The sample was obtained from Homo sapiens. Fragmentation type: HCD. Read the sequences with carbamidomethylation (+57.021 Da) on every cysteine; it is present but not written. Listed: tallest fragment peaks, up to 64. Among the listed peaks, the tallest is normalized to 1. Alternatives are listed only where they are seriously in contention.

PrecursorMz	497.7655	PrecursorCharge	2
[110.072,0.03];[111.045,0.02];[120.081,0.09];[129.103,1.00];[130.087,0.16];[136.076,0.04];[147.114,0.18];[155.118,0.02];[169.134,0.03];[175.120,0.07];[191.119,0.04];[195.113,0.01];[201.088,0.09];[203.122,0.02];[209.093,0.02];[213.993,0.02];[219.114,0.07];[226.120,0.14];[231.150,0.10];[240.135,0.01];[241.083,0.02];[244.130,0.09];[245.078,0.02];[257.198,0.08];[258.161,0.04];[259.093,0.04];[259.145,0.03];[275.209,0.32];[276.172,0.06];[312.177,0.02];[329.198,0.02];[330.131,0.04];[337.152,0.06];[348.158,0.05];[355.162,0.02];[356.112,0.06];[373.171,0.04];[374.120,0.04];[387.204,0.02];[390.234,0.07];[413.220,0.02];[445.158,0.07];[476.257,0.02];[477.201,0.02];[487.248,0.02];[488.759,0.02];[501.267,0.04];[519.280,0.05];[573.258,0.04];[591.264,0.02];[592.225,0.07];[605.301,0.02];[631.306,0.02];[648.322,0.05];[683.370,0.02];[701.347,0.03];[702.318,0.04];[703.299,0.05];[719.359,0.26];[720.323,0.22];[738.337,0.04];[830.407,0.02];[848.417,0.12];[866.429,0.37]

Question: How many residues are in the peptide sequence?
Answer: 8 residues.

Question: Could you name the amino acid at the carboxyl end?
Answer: K (lysine).

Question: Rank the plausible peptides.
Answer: KFAEEDKK (prob. 0.99)

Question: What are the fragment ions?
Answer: y1 = 147.11; y2 = 275.21; y3 = 390.23; y4 = 519.28; y5 = 648.32; y6 = 719.36; y7 = 866.43; b2 = 276.17; b4 = 476.26; b5 = 605.30; b6 = 720.32; b7 = 848.42; y1-18 = 129.10; y1-17 = 130.09; y2-18 = 257.20; y4-18 = 501.27; y6-18 = 701.35; b2-18 = 258.16; b2-17 = 259.15; b3-18 = 329.20; b6-18 = 702.32; b6-17 = 703.30; b7-18 = 830.41; precursor-18^2 = 488.76; internal FA-28 = 191.12; internal AE = 201.09; internal FA = 219.11; internal EE-18 = 241.08; internal DK = 244.13; internal ED = 245.08; internal EE = 259.09; internal AEE = 330.13; internal FAE = 348.16; internal EDK-18 = 355.16; internal EED-18 = 356.11; internal EDK = 373.17; internal EED = 374.12; internal AEED = 445.16; internal FAEE = 477.20; immonium F = 120.08

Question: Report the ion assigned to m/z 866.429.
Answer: mz=866.429; ion=y7; description=the last 7 residues (FAEEDKK), charge 1+

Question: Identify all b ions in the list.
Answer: b2, b4, b5, b6 and b7.

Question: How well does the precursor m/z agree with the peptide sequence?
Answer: By calculation the m/z is 497.7638, which means an error of +3.4 ppm.